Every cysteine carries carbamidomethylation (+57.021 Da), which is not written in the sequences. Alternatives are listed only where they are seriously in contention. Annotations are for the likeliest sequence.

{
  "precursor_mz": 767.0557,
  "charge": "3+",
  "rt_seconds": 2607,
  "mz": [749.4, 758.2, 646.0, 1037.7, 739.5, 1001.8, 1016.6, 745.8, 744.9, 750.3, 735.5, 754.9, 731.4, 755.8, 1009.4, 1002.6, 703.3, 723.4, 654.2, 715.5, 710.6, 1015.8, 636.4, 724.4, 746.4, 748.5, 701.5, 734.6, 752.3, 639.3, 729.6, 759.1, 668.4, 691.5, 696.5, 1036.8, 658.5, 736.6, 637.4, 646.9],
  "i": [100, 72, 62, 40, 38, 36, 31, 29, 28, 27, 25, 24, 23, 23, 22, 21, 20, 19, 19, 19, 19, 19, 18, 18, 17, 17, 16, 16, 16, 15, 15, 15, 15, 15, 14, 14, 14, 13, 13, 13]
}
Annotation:
* 646.0 = y12 2+
* 654.2 = b5
* 715.5 = b12 2+ or b19 3+
* 1009.4 = b8
Likeliest peptide: MHEQQFAHPPLLVLNSFGPH (doubtful, 30%); or other (leaning, 70%)

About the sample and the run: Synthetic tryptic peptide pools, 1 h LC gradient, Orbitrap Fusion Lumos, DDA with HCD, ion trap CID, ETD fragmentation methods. Fragment ions were generated by CID. Fragments were measured at unit resolution, so match them within 0.5 m/z. Source: synthetic peptides.